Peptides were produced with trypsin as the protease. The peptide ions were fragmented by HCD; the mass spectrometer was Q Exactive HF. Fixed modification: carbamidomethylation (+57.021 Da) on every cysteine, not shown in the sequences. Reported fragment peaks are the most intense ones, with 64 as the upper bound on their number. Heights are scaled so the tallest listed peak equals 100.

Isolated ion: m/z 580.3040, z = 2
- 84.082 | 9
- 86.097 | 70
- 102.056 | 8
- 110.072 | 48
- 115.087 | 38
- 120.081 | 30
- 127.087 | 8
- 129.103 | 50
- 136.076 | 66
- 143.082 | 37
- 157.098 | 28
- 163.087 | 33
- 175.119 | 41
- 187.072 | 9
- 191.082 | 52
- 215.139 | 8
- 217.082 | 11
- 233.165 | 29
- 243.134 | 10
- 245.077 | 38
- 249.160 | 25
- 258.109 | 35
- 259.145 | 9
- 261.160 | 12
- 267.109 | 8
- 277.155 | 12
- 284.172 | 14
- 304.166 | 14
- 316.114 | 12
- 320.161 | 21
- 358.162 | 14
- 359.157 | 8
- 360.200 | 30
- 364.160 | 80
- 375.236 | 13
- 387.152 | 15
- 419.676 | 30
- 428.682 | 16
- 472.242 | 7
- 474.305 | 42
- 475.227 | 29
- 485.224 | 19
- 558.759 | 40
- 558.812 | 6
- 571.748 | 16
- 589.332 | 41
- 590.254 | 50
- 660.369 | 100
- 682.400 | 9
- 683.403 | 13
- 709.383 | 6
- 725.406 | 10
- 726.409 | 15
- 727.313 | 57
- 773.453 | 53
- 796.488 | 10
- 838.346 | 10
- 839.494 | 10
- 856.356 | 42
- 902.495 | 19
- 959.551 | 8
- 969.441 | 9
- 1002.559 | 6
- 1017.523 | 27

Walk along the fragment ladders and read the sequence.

The precursor ion (m/z 580.3040, charge 2+) has a neutral mass of 1158.593 Da.

The y ions, taken from the C-terminus, build up from water plus a proton (19.018):
y1 175.119: +156.101 = R
y3 375.236: +200.117 = a gap that fits L/I + S, or T + V (order open)
y4 474.305: +99.069 = V
y5 589.332: +115.027 = D
y6 660.369: +71.037 = A
y7 773.453: +113.084 = L/I
y8 902.495: +129.042 = E
y9 1017.523: +115.028 = D
Remainder from the last y ion to MH+: 142.08 = perhaps A + A

b ladder, starting at 1.007 for a proton, read from the N-terminus:
b2 143.082: +142.075 = perhaps A + A
b3 258.109: +115.027 = D
b4 387.152: +129.043 = E

Partial sequence: (142.075 Da)DELADV(200.117 Da)R. L = Leu or Ile.

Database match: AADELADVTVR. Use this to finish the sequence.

Gap 142.075 -> AA (142.074)
Gap 200.117 -> TV (200.116)
The peptide's calculated mass is 1158.588 Da.

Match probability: 0.99
Assignments: 660.369 y6 | 86.097 imm L/I | 773.453 y7 | 474.305 y4 | 175.119 y1 | 589.332 y5 | 115.087 a2 | 143.082 b2 | 258.109 b3 | 1017.523 y9 | 902.495 y8 | 387.152 b4 | 358.162 int DEL | 375.236 y3 | 316.114 int ADE | 102.056 imm E | 359.157 a4